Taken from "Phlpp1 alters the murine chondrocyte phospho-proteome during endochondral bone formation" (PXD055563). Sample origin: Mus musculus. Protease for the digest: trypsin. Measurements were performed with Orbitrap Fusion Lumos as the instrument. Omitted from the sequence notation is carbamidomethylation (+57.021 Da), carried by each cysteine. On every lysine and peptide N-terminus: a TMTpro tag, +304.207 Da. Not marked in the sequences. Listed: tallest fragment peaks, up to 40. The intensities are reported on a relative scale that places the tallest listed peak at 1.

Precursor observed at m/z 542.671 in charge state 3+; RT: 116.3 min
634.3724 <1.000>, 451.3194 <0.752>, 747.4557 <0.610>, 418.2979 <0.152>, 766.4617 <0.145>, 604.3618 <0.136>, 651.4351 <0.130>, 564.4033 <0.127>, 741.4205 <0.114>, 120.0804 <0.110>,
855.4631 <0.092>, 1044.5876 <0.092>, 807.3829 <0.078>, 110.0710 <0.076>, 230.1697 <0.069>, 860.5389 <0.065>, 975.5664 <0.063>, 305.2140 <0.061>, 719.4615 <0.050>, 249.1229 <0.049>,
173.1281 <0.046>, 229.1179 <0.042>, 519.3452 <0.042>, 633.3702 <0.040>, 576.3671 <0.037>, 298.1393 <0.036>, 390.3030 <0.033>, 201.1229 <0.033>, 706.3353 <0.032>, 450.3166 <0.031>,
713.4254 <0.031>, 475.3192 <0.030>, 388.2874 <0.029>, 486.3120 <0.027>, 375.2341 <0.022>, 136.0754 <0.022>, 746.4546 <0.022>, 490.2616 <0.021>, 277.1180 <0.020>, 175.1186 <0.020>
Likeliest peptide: ITDILDSIK
Reliability: 0.99
Also possible: none
PTMs: only the fixed ones
Formula: C61[13C]14H130N12[15N]4O22
Calculated mass: 1624.9897 Da
Backbone bonds with an ion: 8 of 8
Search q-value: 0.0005
From protein: Carbonic anhydrase 13 (Ca13, Q9D6N1)
Position in protein: 161-169
Species: Mus musculus
Fragment assignments:
634.3724 <1.000> [b3], 451.3194 <0.752> [y1], 747.4557 <0.610> [b4], 418.2979 <0.152> [b1], 766.4617 <0.145> [y4], 604.3618 <0.136> [?], 651.4351 <0.130> [y3], 564.4033 <0.127> [y2], 741.4205 <0.114> [?], 120.0804 <0.110> [?],
855.4631 <0.092> [?], 1044.5876 <0.092> [b7-H2O], 807.3829 <0.078> [?], 110.0710 <0.076> [?], 230.1697 <0.069> [?], 860.5389 <0.065> [b5], 975.5664 <0.063> [b6], 305.2140 <0.061> [tag ion], 719.4615 <0.050> [a4], 249.1229 <0.049> [?],
173.1281 <0.046> [internal-SI-CO], 229.1179 <0.042> [internal-DI], 519.3452 <0.042> [b2], 633.3702 <0.040> [?], 576.3671 <0.037> [?], 298.1393 <0.036> [?], 390.3030 <0.033> [a1], 201.1229 <0.033> [internal-SI], 706.3353 <0.032> [?], 450.3166 <0.031> [?],
713.4254 <0.031> [?], 475.3192 <0.030> [?], 388.2874 <0.029> [?], 486.3120 <0.027> [?], 375.2341 <0.022> [?], 136.0754 <0.022> [?], 746.4546 <0.022> [?], 490.2616 <0.021> [?], 277.1180 <0.020> [?], 175.1186 <0.020> [?]